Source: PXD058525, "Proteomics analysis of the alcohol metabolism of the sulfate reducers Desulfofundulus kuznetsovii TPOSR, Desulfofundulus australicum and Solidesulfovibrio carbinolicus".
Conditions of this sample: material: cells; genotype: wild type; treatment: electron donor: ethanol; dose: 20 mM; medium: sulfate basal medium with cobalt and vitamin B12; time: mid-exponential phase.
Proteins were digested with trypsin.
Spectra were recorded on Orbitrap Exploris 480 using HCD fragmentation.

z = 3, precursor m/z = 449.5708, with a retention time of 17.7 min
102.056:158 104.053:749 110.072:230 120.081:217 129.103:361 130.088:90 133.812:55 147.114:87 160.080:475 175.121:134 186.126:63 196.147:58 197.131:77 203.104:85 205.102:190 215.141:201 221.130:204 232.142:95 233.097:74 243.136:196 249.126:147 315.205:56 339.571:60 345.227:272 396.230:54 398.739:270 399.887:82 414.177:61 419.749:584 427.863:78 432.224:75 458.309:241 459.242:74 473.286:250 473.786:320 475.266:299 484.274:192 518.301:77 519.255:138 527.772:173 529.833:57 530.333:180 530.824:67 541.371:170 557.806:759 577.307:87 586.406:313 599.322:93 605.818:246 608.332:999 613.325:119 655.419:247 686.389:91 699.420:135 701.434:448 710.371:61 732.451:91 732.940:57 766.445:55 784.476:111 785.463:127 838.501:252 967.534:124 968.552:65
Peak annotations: y1+ at 175.12 | y2+ at 232.14 | y3+ at 345.23 | y4+ at 458.31 | y5+ at 586.41 | y6+ at 701.43 | y7+ at 838.50 | y7++ at 419.75 | y8+ at 967.53 | y8++ at 484.27 | y9++ at 557.81 | y10++ at 608.33 | b2+ at 233.10 | y8-H2O++ at 475.27 | y10-H2O++ at 599.32 | a2+ at 205.10 | int(TF-CO) at 221.13 | int(TF) at 249.13 | int(FEH) at 414.18 | immonium E at 102.06 | immonium M at 104.05 | immonium H at 110.07 | immonium F at 120.08
Sequences that fit:
  MTFEHDKILGR	99%
Modified residues: none
Elemental formula: C59H95N17O17S
Theoretical neutral mass: 1345.6813 Da
Matched intensity: 56%
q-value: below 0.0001